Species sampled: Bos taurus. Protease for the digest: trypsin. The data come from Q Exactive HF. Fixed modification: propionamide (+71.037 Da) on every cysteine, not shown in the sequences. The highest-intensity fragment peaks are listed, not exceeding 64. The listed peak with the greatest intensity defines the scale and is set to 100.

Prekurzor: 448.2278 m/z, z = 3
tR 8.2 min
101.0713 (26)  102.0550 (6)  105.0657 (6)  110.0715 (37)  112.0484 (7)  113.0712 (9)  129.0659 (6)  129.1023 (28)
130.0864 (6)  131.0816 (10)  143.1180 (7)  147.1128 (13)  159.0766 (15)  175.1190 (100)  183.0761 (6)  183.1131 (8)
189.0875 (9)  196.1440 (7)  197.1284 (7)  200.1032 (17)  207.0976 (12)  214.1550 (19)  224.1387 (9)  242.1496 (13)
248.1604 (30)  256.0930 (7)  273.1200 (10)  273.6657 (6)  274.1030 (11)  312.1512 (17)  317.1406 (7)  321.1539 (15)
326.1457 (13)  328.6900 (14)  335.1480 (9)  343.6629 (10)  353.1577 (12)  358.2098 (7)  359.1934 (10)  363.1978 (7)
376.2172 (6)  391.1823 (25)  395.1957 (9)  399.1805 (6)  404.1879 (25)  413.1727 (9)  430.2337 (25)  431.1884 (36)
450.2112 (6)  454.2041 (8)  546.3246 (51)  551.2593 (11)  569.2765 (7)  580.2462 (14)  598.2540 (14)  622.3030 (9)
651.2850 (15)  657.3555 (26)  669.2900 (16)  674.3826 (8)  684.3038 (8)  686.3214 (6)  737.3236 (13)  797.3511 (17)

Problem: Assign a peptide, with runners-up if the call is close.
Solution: SQHTGSAQVAQTK
Certainty: 0.99

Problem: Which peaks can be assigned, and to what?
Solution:
* 546.3246 = y5
* 110.0715 = imm. H
* 248.1604 = y2
* 129.1023 = y1-H2O
* 657.3555 = y6-NH3
* 101.0713 = imm. Q
* 430.2337 = y4-NH3
* 797.3511 = b8
* 669.2900 = b7
* 651.2850 = b7-H2O
* 598.2540 = b6
* 580.2462 = b6-H2O
* 328.6900 = y6-H2O++
* 147.1128 = y1
* 326.1457 = b7-H2O++
* 353.1577 = b3
* 359.1934 = y3-NH3
* 335.1480 = b7++
* 674.3826 = y6
* 454.2041 = b4
* 358.2098 = y3-H2O
* 273.6657 = y5++
* 130.0864 = y1-NH3
* 399.1805 = b8++
* 376.2172 = y3
Probably co-isolated: GTDATCTR/2 at m/z 448.20, with b2 159.0766, y1 175.1190, b3 274.1030, y3 450.2112, y4 551.2593, y6 737.3236